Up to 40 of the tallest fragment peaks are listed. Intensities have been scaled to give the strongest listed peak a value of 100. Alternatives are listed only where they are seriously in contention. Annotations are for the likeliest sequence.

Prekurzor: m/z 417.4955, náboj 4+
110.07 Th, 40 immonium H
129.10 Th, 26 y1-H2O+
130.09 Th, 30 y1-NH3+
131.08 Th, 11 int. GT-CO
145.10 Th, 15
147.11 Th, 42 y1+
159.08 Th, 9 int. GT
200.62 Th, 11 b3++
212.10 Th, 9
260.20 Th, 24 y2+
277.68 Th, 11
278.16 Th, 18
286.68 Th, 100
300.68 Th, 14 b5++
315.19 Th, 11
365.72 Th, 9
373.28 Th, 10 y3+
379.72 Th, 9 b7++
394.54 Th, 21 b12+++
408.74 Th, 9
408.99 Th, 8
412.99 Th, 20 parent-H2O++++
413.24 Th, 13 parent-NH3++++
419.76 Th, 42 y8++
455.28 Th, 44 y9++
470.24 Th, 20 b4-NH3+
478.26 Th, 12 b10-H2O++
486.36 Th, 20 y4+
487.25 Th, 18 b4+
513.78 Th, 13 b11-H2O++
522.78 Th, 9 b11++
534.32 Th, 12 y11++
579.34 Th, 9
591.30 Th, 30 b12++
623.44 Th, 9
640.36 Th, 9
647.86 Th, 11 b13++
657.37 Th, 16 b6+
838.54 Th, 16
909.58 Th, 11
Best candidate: KRDSLGTAGSAHLIIK - confident
Modified residues: none | Chemical formula: C72H127N23O22 | Error: +0.2 ppm | Cleavages seen: 11 of 15 | Measured neutral mass: 1665.953 Da | Stretches of unproven order: K1-D3, G9-A11

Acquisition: The sample under study is from Homo sapiens. Proteins were subjected to digestion with trypsin. Frag. method: HCD.